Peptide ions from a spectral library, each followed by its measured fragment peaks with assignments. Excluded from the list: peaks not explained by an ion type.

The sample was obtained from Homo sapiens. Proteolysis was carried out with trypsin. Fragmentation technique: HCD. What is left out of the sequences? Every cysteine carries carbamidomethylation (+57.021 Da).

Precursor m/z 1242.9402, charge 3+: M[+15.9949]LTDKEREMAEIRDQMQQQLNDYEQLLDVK
'129.102','0.244' [y1-H2O]
'130.086','0.095' [y1-NH3]
'147.113','0.264' [y1]
'228.171','0.066' [y2-H2O]
'233.132','0.062' [a2]
'246.181','1.000' [y2]
'261.127','0.035' [b2]
'361.208','0.311' [y3]
'470.261','0.042' [int(QLLD)]
'474.293','0.251' [y4]
'587.377','0.126' [y5]
'715.436','0.096' [y6]
'734.339','0.036' [b6]
'810.398','0.041' [b13++]
'844.483','0.042' [y7]
'867.912','0.202' [b14++]
'931.940','0.037' [b15++]
'1007.542','0.236' [y8]
'1061.484','0.047' [b17++]
'1061.988','0.082' [b17++ isotope]
'1125.518','0.043' [b18++]
'1189.098','0.089' [y19++]
'1221.598','0.394' [parent-CH4SO+++]
'1236.616','0.040' [y10]
'1237.262','0.249' [parent-NH3+++]
'1246.092','0.048' [b20++]
'1350.594','0.059' [b11]
'1360.625','0.083' [b22++]
P(correct): 95%